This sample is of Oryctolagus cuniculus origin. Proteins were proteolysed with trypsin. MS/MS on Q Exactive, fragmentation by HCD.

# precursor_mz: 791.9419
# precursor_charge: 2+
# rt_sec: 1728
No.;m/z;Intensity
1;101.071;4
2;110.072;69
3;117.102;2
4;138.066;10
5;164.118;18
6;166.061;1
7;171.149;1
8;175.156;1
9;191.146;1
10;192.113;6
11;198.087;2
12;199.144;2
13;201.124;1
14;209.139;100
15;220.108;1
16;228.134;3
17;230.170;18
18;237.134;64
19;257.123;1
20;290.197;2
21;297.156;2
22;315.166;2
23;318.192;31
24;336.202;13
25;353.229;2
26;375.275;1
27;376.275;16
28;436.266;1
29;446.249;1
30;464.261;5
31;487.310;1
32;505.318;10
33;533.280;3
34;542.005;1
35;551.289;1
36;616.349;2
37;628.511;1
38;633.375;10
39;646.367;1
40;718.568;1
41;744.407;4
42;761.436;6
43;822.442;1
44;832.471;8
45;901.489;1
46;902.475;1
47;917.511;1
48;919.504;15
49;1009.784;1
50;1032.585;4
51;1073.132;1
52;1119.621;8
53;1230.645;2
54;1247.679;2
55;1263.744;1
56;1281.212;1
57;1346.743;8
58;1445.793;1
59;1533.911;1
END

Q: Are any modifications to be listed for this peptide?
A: Yes. What should be reported: a TMT 6/10/11-plex tag on K12.

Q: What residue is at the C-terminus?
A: K, lysine.

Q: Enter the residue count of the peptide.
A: Residues: 12.

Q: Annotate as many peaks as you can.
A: a2 (209.139); imm(H) (110.072); b2 (237.134); b3-H2O (318.192); intact tag (230.170); y1 (376.275); y6 (919.504); b3 (336.202); y3 (633.375); y2 (505.318); y5 (832.471); y10 (1346.743); y8 (1119.621); y4 (761.436); b4 (464.261); y7 (1032.585); y4-NH3 (744.407); imm(Q) (101.071); b5-H2O (533.280); VQ internal (228.134); y3-NH3 (616.349); y9 (1247.679); y9-NH3 (1230.645); VQS-H2O internal (297.156); VQS internal (315.166); VV internal (199.144); b6-H2O (646.367); b5 (551.289); SI internal (201.124); b4-H2O (446.249); QQ internal (257.123); y6-NH3 (902.475); y2-H2O (487.310); y6-H2O (901.489); VV-CO internal (171.149); a4 (436.266); b8 (822.442)

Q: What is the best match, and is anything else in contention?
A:
1. HVVQSISAQQEK[TMT6plex], probability 99%

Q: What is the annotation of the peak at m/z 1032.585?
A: Ion: y7. m/z: 1032.585. Corresponds to the last 7 residues (ISAQQEK), charge 1+.

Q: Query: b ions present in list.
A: b2, b3, b4, b5 and b8.